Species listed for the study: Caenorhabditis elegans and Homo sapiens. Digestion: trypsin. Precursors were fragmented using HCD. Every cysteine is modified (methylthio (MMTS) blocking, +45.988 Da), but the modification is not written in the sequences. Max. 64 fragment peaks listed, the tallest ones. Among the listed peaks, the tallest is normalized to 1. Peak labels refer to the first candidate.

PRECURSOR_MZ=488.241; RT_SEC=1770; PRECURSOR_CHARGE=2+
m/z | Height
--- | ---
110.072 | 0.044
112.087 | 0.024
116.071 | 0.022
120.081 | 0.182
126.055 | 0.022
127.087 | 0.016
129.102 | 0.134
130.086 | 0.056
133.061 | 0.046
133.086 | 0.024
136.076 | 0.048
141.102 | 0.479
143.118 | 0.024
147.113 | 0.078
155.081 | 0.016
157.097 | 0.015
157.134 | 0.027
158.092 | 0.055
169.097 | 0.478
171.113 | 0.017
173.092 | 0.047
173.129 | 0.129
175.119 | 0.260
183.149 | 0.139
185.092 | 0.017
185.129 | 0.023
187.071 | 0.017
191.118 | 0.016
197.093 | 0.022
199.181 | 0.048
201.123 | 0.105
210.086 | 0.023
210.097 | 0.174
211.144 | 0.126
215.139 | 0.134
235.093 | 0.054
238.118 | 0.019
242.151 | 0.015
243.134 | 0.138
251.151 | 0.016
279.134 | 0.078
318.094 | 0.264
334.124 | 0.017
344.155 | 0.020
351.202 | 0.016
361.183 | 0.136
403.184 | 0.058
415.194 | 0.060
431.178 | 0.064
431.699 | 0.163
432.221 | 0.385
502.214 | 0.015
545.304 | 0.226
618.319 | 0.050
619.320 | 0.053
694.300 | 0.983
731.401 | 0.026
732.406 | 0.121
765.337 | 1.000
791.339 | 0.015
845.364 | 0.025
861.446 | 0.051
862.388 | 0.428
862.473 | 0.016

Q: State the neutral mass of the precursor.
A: Neutral mass: 974.467 Da; formula: (m/z − 1.00728) × 2.

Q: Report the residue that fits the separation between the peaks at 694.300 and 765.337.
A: Measured gap 71.037 versus residue mass 71.037: a match to alanine (A).

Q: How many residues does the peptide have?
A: Its length is 9 residues.

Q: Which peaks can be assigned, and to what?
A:
y1: 175.12
y3: 361.18
y4: 432.22
y5: 545.30
y6: 694.30
y7: 765.34
y8: 862.39
y8^2+: 431.70
b2: 211.14
b4: 431.18
y1-17: 158.09
y3-17: 344.16
y4-17: 415.19
y8-17: 845.36
a2: 183.15
a4: 403.18
internal PA-28: 141.10
internal IA-28: 157.13
internal PA: 169.10
internal IA: 185.13
internal GE: 187.07
internal IAG: 242.15
internal PAC: 318.09
internal ACI: 334.12
internal PACIA: 502.21
imm(R-17): 112.09

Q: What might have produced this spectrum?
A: IPACIAGER (prob. 0.99)